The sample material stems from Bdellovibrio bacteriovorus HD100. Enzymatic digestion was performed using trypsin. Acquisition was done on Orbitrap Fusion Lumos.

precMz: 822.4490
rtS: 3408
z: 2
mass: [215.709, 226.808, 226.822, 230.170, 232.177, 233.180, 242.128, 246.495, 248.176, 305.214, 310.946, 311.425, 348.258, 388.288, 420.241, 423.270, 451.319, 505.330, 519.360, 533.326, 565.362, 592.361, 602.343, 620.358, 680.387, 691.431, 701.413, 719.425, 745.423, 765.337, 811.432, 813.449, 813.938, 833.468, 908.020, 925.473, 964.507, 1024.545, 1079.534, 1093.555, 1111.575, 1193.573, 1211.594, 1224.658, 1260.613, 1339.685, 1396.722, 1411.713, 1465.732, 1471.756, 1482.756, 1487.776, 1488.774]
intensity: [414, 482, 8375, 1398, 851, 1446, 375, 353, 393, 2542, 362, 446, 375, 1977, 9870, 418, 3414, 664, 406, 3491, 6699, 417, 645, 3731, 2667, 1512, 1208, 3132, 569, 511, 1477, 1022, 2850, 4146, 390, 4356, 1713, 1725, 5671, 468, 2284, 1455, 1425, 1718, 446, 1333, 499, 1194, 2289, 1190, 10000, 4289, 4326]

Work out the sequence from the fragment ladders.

With a charge of 2+, the precursor at m/z 822.4490 amounts to 1642.883 Da as a neutral molecule.

The y-ion series, read from the C-terminus, with a start of 19.018 (water plus a proton):
y1 451.319: +432.301 = K(+304.21)
y2 565.362: +114.043 = N
y3 680.387: +115.025 = D
y4 811.432: +131.045 = M
y5 925.473: +114.041 = N
y6 1024.545: +99.072 = V
y7 1111.575: +87.030 = S
y8 1224.658: +113.083 = L/I
Final y -> MH+: 419.23 = D with the terminal +304.21

b ladder, read from the N-terminal end, beginning with a proton (1.007):
b1 420.241: +419.234 = D with the terminal +304.21
b2 533.326: +113.085 = L/I
b3 620.358: +87.032 = S
b4 719.425: +99.067 = V
b5 833.468: +114.043 = N
b6 964.507: +131.039 = M
b7 1079.534: +115.027 = D
b8 1193.573: +114.039 = N
The last b ion falls 432.31 short of MH+ minus water, which corresponds to K(+304.21)

The matching peptide is [TMTpro]-DISVNMDNK[TMTpro]; 1642.885 Da is its calculated mass. Note that the steps do not separate L from I.

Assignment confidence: secure
Annotated peaks: 305.214 is intact tag, 420.241 is b1, 451.319 is y1, 505.330 is a2, 533.326 is b2, 565.362 is y2, 592.361 is a3, 602.343 is b3-H2O, 620.358 is b3, 680.387 is y3, 691.431 is a4, 701.413 is b4-H2O, 719.425 is b4, 811.432 is y4, 813.449 is parent-H2O^2+, 813.938 is parent-NH3^2+, 833.468 is b5, 925.473 is y5, 964.507 is b6, 1024.545 is y6, 1079.534 is b7, 1093.555 is y7-H2O, 1111.575 is y7, 1193.573 is b8, 1224.658 is y8